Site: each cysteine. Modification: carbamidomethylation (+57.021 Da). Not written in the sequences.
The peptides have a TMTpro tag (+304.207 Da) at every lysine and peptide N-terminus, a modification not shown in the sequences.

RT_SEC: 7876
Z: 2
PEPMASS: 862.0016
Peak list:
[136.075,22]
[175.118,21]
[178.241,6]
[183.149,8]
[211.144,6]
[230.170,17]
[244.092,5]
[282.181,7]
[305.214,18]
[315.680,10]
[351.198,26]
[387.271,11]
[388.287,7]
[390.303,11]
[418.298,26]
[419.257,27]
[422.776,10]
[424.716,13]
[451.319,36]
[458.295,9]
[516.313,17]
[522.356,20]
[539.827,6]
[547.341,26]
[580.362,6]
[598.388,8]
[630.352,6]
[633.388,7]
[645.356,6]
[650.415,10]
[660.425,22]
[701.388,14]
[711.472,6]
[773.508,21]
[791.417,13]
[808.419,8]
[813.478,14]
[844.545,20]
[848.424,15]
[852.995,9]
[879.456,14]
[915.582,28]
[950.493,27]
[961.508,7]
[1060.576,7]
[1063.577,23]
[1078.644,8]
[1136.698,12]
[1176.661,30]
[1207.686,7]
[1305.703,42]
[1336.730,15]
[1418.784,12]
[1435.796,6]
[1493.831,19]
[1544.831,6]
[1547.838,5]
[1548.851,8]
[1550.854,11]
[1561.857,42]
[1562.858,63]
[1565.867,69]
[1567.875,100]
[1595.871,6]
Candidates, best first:
- LELLAAYEEVIR (confidence 0.99)
Mods: only the fixed ones
Error: -0.1 ppm
Matched intensity: 39%
Backbone bonds with an ion: 11 of 11
Protein's organism: Homo sapiens
What each peak is: 136.075 [immonium Y], 175.118 [y1], 305.214 [tag ion], 387.271 [y3], 390.303 [a1], 418.298 [b1], 516.313 [y4], 547.341 [b2], 645.356 [y5], 660.425 [b3], 773.508 [b4], 808.419 [y6], 844.545 [b5], 852.995 [precursor-H2O^2], 879.456 [y7], 915.582 [b6], 950.493 [y8], 1063.577 [y9], 1078.644 [b7], 1176.661 [y10], 1207.686 [b8], 1305.703 [y11], 1336.730 [b9], 1435.796 [b10]

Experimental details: Organism(s): Homo sapiens. The study asks how threonine and the tRNA t6A-modifying enzyme YRDC support elevated translation in glioblastoma stem cells. Proteomes of patient-derived glioblastoma stem cells grown in control or threonine-altered medium were compared using multiplexed TMTpro labelling. Recorded for this sample: strain: GSC456; material: glioblastoma stem cells; health: glioblastoma; fraction: 04. Proteins were digested with trypsin. These are HCD spectra acquired on Orbitrap Fusion Lumos.